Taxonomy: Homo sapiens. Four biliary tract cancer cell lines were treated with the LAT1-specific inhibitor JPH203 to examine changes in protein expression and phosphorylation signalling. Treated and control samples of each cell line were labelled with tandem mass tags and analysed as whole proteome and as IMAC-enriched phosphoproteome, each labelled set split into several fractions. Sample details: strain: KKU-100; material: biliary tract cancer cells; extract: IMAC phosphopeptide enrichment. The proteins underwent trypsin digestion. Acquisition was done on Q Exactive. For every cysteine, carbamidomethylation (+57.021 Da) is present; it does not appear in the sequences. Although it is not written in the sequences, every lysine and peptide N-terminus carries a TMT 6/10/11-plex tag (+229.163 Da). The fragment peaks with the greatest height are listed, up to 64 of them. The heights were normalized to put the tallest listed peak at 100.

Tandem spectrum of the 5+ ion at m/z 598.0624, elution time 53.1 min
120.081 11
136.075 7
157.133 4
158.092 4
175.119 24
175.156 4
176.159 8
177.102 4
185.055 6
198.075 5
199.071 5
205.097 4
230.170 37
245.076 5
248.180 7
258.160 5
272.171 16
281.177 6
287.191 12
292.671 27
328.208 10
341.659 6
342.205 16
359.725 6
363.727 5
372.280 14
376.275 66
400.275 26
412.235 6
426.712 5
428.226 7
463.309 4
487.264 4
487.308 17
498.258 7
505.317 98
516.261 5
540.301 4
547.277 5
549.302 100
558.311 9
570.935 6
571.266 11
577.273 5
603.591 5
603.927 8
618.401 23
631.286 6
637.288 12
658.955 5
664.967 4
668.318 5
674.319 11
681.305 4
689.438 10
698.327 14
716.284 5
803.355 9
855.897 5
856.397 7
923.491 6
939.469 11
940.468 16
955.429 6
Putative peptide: RES(ph)VAS(ph)GDDRAEEDM(ox)DEAIEK
Match confidence: 0.90
Modified residues: phosphorylation on S3, phosphorylation on S6 and oxidation on M15; Chemical formula: C108[13C]8H192N30[15N]2O53P2S; Matched intensity: 38%; Backbone bonds with an ion: 7 of 20; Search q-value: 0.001; Protein match: Microtubule-associated protein 1B (MAP1B, P46821); Taxon: Homo sapiens; Residues the ladder does not order: R1-E2, V4-A5, S6-E17
Peak labels: 230.170: cleaved tag; 258.160: b2^2; 292.671: b3-H3PO4^2; 341.659: b3^2; 342.205: b4-H3PO4^2; 376.275: y1; 426.712: b5^2; 487.308: y2-H2O; 505.317: y2; 618.401: y3; 689.438: y4